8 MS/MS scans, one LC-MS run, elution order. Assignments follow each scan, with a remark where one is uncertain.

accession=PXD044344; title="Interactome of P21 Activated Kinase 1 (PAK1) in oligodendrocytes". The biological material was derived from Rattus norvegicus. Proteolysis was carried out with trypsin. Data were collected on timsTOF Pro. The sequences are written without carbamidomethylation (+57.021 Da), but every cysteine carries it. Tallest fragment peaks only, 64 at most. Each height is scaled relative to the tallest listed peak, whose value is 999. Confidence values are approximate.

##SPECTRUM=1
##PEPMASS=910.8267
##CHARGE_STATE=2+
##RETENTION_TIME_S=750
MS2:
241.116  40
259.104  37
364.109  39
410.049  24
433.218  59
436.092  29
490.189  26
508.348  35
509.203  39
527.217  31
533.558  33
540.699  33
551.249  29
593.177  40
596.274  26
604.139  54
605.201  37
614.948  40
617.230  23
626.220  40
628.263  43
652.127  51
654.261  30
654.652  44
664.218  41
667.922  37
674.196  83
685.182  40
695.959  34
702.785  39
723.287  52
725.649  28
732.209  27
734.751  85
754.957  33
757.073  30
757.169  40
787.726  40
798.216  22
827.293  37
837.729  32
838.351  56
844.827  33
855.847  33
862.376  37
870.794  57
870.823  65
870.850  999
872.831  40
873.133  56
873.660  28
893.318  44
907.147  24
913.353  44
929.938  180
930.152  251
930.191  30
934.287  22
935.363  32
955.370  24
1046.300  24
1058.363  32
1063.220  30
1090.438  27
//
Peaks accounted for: 433.218 = y5, 596.274 = y6, 490.189 = b7
Top hit: GSSSGGGY(+79.97)SSGSSSYGSGGR (very weak, 20%) or GSSSGGGYS(+79.97)SGSSSYGSGGR (very weak, 10%) or GSSSGGGYSS(+79.97)GSSSYGSGGR (very weak, 10%) or GSSSGGGYSSGSS(+79.97)SYGSGGR (very weak, 5%) or another sequence or form (weak, 55%)
The doubt is over which residue is modified.
Precursor neutral mass: 1819.639 Da

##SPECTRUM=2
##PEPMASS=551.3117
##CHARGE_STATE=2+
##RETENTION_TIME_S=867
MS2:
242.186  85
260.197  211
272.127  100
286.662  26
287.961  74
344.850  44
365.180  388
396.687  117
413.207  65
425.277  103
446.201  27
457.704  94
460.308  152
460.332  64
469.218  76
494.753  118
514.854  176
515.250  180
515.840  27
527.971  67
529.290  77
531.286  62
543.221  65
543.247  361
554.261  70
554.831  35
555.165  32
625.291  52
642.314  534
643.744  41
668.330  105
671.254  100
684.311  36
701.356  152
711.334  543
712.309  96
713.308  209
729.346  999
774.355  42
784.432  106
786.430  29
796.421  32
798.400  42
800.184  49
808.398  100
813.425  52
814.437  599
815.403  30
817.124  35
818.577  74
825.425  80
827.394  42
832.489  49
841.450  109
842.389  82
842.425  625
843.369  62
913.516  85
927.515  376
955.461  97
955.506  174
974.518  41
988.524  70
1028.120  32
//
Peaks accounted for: 260.197 = y2, 460.308 = y4, 543.247 = b4, 272.127 = b4^2, 642.314 = b5, 729.346 = b6, 365.180 = b6^2, 842.425 = b7, 955.506 = b8, 242.186 = y2-18, 927.515 = y8-18, 625.291 = b5-17, 711.334 = b6-18, 712.309 = b6-17, 413.207 = b7-17^2, 515.250 = a4, 814.437 = a7
Top hit: REQEVSILK (weak, 60%) or another sequence or form (weak, 40%)
Precursor neutral mass: 1100.609 Da

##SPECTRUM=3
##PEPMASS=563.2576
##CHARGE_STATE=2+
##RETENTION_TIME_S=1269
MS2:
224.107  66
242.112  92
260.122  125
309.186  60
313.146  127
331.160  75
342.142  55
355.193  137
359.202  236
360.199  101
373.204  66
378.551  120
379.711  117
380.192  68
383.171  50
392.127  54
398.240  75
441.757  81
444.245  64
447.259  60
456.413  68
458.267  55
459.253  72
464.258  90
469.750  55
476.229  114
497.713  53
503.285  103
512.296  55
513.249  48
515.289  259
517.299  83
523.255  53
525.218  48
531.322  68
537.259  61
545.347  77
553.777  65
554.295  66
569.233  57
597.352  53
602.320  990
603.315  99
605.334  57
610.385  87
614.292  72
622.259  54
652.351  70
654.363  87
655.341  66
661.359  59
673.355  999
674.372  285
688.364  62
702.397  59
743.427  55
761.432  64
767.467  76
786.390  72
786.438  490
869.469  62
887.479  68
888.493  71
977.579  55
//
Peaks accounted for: 359.202 = y3, 458.267 = y4, 515.289 = y5, 602.320 = y6, 673.355 = y7, 786.438 = y8, 887.479 = y9, 444.245 = y9^2, 655.341 = y7-18, 869.469 = y9-18, 242.112 = b3-98, 355.193 = b4-98, 373.204 = internal TLAS
Top hit: AS(+79.97)TLASGVPSR (moderate, 80%) or AST(+79.97)LASGVPSR (very weak, 5%)
The doubt is over which residue is modified.
Precursor neutral mass: 1124.501 Da

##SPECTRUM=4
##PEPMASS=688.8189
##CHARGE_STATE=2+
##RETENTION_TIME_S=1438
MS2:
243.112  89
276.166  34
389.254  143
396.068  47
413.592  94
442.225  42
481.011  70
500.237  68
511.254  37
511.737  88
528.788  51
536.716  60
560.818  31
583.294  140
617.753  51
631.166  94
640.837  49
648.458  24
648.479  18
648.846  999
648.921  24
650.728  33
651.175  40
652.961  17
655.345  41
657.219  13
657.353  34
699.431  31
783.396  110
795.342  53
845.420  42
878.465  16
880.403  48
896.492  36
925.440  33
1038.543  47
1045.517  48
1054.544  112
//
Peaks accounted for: 276.166 = y2, 389.254 = y3, 655.345 = y5, 783.396 = y6, 896.492 = y7, 583.294 = y10-98^2
Top hit: IEAS(+79.97)LQHEITR (moderate, 80%) or another sequence or form (very weak, 20%)
Precursor neutral mass: 1375.623 Da

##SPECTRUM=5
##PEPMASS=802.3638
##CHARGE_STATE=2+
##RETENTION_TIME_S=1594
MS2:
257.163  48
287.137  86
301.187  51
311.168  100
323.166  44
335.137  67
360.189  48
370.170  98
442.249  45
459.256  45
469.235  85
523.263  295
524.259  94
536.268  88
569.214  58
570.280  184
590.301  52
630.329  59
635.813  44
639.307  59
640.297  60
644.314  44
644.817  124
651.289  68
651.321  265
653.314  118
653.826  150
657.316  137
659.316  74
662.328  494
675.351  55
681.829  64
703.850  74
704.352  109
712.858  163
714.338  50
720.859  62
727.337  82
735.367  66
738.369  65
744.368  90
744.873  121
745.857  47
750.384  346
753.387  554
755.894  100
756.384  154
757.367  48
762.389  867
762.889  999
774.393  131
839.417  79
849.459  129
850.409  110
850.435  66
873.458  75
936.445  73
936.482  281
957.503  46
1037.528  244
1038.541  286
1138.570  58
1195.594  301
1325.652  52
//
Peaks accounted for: 523.263 = y4, 651.321 = y5, 750.384 = y6, 849.459 = y7, 936.482 = y8, 1037.528 = y9, 1138.570 = y10, 1195.594 = y11, 662.328 = y12^2, 653.314 = y12-18^2, 653.826 = y12-17^2, 703.850 = y13-98^2, 311.168 = b3-98, 469.235 = b5-98, 570.280 = b6-98, 657.316 = b7-98, 756.384 = b8-98, 753.387 = prec-98^2, 704.352 = y13-98^2+i, 1038.541 = y9+i
Top hit: VT(+79.97)QGTTSVVQSFNR (strong, 90%)
Share of listed intensity explained: 47%; Precursor neutral mass: 1602.713 Da; Stretches of unproven order: V1-T2, S11-R14

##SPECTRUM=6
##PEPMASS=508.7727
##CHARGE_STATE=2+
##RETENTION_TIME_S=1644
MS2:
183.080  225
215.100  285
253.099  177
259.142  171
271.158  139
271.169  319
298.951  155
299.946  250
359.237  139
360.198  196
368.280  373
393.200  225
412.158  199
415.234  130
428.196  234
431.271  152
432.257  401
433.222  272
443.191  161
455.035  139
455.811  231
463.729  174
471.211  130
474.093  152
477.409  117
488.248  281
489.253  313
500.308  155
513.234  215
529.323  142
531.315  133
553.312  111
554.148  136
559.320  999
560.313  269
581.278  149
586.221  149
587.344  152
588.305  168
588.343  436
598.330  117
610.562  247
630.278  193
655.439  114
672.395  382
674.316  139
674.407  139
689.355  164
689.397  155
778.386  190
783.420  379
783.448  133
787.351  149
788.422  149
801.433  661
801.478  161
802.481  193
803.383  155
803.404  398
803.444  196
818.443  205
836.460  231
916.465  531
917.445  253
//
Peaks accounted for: no assignments
Top hit: not identified
Precursor neutral mass: 1015.531 Da

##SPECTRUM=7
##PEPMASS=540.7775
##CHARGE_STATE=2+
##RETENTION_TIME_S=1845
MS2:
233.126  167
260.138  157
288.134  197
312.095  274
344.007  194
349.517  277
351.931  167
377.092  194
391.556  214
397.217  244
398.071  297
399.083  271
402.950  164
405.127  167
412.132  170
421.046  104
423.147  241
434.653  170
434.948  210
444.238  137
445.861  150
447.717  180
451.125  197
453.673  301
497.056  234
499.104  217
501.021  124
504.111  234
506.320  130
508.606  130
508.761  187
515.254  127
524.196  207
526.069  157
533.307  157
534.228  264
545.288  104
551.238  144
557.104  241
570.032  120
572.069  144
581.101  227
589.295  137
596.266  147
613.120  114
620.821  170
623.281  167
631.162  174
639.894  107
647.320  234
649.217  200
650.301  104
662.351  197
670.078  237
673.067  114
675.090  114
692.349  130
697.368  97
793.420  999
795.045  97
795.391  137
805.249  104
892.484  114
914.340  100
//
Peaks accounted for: 533.307 = y4, 793.420 = y6, 397.217 = y6^2, 892.484 = y7, 288.134 = b3, 260.138 = a3
Top hit: MGVPYCIIK (weak, 40%) or another sequence or form (weak, 60%)
Precursor neutral mass: 1079.540 Da

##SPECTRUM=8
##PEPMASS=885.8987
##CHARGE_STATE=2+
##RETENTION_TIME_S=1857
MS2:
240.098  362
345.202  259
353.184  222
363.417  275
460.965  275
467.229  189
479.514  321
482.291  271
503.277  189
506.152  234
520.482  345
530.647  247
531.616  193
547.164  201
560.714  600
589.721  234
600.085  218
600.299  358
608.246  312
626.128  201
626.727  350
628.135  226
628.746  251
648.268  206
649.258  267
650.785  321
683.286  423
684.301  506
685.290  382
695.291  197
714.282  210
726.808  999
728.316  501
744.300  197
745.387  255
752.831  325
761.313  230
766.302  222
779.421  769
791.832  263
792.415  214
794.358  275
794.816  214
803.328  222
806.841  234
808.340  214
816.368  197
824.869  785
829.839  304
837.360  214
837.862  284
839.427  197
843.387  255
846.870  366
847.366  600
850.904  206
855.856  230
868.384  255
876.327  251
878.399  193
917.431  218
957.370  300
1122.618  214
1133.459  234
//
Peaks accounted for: no assignments
Top hit: unidentified
Precursor neutral mass: 1769.783 Da